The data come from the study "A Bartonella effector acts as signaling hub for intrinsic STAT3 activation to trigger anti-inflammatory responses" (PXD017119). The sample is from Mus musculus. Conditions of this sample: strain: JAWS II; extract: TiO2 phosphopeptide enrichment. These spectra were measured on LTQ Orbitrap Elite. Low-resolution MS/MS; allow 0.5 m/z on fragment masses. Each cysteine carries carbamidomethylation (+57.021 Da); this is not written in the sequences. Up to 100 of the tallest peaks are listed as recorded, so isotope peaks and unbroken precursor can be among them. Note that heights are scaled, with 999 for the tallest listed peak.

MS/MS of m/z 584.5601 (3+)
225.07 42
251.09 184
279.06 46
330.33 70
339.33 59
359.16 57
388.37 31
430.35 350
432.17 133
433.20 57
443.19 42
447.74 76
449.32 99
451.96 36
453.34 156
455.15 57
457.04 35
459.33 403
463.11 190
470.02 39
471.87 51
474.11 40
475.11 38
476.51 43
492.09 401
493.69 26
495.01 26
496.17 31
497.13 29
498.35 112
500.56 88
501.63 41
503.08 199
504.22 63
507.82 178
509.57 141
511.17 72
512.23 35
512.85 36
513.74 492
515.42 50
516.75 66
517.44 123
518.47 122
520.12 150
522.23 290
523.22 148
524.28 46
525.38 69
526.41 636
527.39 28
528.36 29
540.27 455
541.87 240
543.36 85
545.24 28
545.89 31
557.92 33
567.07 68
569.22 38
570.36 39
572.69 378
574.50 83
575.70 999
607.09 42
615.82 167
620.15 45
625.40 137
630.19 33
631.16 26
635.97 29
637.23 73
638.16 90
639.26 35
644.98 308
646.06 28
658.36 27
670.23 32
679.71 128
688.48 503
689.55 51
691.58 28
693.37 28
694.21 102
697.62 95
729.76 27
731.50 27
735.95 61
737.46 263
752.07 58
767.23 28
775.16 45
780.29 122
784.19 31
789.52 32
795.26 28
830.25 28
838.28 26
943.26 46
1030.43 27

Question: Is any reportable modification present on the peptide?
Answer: Yes. Present: phosphorylation on S5.

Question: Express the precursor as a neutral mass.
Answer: 1750.658 Da, obtained as 3 × (m/z − 1.00728).

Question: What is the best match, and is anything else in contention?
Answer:
#1 DYSHS[+79.9663]SSRDDYPSR [high]

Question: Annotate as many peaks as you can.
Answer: y3 at 359.16, y4 at 522.23, y5 at 637.23, y8^2+ at 498.35, y9^2+ at 541.87, y10^2+ at 625.40, y11^2+ at 694.21, y11^3+ at 463.11, y12^2+ at 737.46, b2 at 279.06, b4 at 503.08, b5 at 670.23, b8^2+ at 500.56, b10^2+ at 615.82, b11^2+ at 697.62, y11-H3PO4^2+ at 644.98, y11-H3PO4^3+ at 430.35, y13-H3PO4^3+ at 513.74, b9-H3PO4^2+ at 509.57, b13-H2O^2+ at 780.29, a2 at 251.09, y12-H3PO4^2+ or b11-H2O^2+ at 688.48

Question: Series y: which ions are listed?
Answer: y3, y4, y5, y8, y9, y10, y11 and y12.